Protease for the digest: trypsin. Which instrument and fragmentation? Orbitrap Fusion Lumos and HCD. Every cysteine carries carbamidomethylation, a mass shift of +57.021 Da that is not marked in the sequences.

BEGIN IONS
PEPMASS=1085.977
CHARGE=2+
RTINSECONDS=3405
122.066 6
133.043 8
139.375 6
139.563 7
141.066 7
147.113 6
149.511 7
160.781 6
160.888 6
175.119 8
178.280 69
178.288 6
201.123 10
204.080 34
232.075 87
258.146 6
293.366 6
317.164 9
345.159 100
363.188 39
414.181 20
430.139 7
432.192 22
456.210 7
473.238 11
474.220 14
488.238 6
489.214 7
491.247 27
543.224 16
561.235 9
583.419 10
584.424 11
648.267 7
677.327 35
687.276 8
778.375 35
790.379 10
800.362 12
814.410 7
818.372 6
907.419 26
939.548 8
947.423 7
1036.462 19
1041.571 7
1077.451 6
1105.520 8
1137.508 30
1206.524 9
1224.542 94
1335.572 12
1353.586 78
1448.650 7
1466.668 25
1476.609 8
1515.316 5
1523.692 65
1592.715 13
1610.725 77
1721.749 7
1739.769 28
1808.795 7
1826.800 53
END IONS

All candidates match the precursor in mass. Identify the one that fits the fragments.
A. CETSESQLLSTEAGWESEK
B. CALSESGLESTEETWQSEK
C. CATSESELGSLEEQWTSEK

(B)
The matched b and y ions number 4 for A, 22 for B and 7 for C.

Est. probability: 99%
Labelled peaks: y1+ (147.113), y3+ (363.188), y4+ (491.247), y5+ (677.327), y6+ (778.375), y7+ (907.419), y8+ (1036.462), y9+ (1137.508), y10+ (1224.542), y11+ (1353.586), y12+ (1466.668), y13+ (1523.692), y14+ (1610.725), y15+ (1739.769), y16+ (1826.800), b2+ (232.075), b3+ (345.159), b4+ (432.192), b5+ (561.235), b6+ (648.267), b8+ (818.372), b9+ (947.423), y2-H2O+ (258.146), y4-H2O+ (473.238), y4-NH3+ (474.220), y10-H2O+ (1206.524), y11-H2O+ (1335.572), y12-H2O+ (1448.650), y14-H2O+ (1592.715), y15-H2O+ (1721.749), b4-H2O+ (414.181), b5-H2O+ (543.224), b7-H2O+ (687.276), b8-H2O+ (800.362), b14-H2O+ (1476.609), a1+ (133.043), a2+ (204.080), a3+ (317.164), a8+ (790.379), internal LS (201.123)